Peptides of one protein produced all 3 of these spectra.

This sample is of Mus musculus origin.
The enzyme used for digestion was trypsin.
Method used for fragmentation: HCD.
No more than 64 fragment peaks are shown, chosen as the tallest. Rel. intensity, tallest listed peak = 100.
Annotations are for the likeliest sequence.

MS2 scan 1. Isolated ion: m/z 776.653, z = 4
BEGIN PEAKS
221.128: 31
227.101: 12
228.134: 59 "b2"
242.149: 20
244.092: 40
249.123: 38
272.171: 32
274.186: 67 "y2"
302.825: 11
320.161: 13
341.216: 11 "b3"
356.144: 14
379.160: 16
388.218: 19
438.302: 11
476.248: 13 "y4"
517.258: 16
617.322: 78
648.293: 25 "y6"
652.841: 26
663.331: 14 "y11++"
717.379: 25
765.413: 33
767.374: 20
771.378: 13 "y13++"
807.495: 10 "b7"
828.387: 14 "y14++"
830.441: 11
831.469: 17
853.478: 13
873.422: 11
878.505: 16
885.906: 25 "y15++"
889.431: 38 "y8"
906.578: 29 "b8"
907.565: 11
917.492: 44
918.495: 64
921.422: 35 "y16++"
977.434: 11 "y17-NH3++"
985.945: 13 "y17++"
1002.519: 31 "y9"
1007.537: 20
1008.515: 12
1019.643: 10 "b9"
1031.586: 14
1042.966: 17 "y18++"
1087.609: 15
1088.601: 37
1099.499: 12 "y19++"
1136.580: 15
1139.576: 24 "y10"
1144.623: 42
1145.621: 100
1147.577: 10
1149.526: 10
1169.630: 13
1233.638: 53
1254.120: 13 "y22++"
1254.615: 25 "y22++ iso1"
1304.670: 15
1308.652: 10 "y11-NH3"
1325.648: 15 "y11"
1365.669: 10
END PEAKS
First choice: VQLQKPLVLNEADNTDWHLLQGDSDVR (prob. 0.99)

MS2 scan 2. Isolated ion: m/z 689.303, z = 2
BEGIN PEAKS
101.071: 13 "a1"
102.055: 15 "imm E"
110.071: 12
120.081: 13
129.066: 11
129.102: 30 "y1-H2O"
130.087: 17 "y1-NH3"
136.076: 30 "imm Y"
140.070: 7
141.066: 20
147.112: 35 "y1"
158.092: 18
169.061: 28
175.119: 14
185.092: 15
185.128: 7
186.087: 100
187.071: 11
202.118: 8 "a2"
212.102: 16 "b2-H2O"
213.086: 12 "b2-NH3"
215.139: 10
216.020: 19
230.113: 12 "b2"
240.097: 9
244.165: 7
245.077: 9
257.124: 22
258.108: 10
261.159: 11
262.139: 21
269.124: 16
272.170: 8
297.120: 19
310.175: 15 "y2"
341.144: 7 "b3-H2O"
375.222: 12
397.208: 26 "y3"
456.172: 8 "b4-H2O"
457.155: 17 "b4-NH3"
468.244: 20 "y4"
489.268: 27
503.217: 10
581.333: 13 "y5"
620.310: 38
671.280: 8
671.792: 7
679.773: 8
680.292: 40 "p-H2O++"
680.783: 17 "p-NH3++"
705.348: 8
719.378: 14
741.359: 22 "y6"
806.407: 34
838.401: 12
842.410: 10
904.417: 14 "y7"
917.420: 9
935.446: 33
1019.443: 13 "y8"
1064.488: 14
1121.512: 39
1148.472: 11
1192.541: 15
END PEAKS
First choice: QTEDYC[Carbamidomethyl]LASYK (prob. 0.99)

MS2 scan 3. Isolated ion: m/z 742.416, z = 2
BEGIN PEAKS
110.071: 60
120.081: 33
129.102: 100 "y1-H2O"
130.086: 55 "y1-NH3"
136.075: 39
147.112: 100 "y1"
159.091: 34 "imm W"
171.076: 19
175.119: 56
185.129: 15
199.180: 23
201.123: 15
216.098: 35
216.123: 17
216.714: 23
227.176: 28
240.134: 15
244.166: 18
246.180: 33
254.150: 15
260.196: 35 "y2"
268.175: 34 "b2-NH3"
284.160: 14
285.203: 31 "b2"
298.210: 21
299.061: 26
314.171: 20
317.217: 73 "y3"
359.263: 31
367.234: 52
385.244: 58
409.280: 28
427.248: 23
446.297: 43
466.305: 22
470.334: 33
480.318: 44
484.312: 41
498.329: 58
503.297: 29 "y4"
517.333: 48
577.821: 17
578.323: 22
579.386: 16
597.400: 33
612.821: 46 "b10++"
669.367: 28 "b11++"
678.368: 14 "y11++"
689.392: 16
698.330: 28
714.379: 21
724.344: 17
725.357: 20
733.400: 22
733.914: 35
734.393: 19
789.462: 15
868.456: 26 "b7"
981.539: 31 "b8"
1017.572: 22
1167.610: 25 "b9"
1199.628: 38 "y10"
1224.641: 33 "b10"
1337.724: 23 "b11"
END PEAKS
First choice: KRPEEVELWGLK (prob. 0.99)

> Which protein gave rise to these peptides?
Kunitz-type protease inhibitor 1 (Spint1, Q9R097).

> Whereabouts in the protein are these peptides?
VQLQKPLVLNEADNTDWHLLQGDSDVR (167-193), KRPEEVELWGLK (197-208), QTEDYCLASYK (239-249).

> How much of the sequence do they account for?
covered=50; length=507 residues; coverage=10%